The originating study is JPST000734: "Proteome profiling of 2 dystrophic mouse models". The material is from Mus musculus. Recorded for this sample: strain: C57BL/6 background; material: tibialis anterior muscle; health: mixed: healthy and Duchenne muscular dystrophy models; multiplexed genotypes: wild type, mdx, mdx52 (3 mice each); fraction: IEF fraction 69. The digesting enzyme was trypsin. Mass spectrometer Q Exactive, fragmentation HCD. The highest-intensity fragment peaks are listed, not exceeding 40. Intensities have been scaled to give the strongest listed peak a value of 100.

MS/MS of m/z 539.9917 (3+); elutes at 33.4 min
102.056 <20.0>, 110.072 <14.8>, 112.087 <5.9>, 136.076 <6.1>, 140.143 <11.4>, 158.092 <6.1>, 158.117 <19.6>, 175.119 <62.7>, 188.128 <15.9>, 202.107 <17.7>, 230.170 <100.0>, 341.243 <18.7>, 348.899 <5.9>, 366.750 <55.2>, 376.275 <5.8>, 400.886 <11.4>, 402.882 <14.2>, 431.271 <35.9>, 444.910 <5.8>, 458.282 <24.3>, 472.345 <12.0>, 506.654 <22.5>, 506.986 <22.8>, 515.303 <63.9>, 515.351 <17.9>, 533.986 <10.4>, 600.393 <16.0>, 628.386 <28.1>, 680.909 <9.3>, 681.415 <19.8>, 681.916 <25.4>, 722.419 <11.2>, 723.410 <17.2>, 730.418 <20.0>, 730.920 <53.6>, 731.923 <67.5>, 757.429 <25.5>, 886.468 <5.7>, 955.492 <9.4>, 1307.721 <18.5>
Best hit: [TMT6plex]-K[Succinyl]GIEESLK[TMT6plex]R
Confidence: 0.90
Competing matches: n/a
Modified residues: a TMT 6/10/11-plex tag on the N-terminus, succinylation on K1 and a TMT 6/10/11-plex tag on K8; Molecular formula: C65[13C]8H126N16[15N]2O22; Precursor error: +1.8 ppm; Taxon: Mus musculus; Measured neutral mass: 1616.953 Da; Stretches of unproven order: S6-K8
Peak labels: {"102.056": "imm E", "112.087": "imm R-NH3", "158.092": "y1-NH3", "175.119": "y1", "230.170": "tag ion", "366.750": "y4++", "431.271": "y5++", "458.282": "b1", "515.303": "b2", "515.351": "y2-NH3", "533.986": "precursor-H2O+++", "600.393": "a3", "628.386": "b3", "757.429": "b4", "886.468": "b5", "955.492": "b6-H2O"}